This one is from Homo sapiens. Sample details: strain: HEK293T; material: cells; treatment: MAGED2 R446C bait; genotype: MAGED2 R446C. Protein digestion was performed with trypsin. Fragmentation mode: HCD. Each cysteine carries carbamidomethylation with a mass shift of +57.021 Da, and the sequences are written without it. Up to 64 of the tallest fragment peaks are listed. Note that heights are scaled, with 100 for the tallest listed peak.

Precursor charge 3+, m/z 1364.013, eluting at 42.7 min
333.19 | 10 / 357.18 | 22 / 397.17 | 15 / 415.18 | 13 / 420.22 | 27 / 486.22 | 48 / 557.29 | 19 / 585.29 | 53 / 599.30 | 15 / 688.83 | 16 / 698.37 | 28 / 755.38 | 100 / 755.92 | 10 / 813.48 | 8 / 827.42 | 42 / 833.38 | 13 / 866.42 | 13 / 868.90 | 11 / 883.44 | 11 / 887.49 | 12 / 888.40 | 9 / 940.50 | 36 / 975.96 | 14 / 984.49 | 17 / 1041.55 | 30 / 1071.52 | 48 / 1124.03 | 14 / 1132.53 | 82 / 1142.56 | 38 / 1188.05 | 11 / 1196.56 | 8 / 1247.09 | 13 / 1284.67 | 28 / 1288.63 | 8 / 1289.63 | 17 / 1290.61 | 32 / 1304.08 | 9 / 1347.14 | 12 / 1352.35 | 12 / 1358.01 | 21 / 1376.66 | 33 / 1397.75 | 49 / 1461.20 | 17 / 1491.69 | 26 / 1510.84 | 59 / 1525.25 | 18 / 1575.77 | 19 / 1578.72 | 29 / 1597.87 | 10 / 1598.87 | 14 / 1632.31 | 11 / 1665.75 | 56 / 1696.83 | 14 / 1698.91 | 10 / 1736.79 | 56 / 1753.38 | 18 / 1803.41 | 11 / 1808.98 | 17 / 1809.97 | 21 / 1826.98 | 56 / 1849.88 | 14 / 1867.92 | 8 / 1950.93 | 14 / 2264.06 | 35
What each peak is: 333.19 is y2 +WK, 420.22 is y3 +S, 557.29 is y4 +H, 755.38 is y6 +PT, 883.44 is y7 +Q, 984.49 is y8 +T, 1071.52 is y9 +S, 1142.56 is y10 +A, 1289.63 is y11 +F, 1376.66 is y12 +S, 688.83 is y12²⁺, 1491.69 is y13 +D, 1578.72 is y14 +S, 1665.75 is y15 +S, 833.38 is y15²⁺, 1736.79 is y16 +A, 868.90 is y16²⁺, 1849.88 is y17 +L, 1950.93 is y18 +T, 975.96 is y18²⁺, 2264.06 is y21 +PSE, 1132.53 is y21²⁺, 1196.56 is y22²⁺ +Q, 1247.09 is y23²⁺ +T, 1290.61 is y24²⁺ +S, 1347.14 is y25²⁺ +L, 1461.20 is y27²⁺ +DL, 1525.25 is y28²⁺ +K, 1575.77 is y29²⁺ +T, 1632.31 is y30²⁺ +L, 1696.83 is y31²⁺ +E, 1753.38 is y32²⁺ +I, 357.18 is b3 +DLQ, 486.22 is b4 +E, 585.29 is b5 +V, 698.37 is b6 +I, 827.42 is b7 +E, 940.50 is b8 +L, 1041.55 is b9 +T, 1284.67 is b11 +KD, 1397.75 is b12 +L, 1510.84 is b13 +L, 755.92 is b13²⁺, 1597.87 is b14 +S, 1698.91 is b15 +T, 1826.98 is b16 +Q, 866.42 is y7-NH3, 1124.03 is y21-NH3²⁺, 1188.05 is y22-NH3²⁺, 1808.98 is b16-H2O, 1358.01 is precursor-H2O³⁺, 415.18 is internal PSET, 599.30 is internal PSETLA, 1598.87 is b14 isotope, 1809.97 is b16-H2O isotope
Proposed sequence: DLQEVIELTKDLLSTQPSETLASSDSFASTQPTHSWK
ID confidence: 99%
Modified residues: none
Chemical formula: C178H281N45O65
Stretches of unproven order: D1-Q3, P17-E19, P32-T33, W36-K37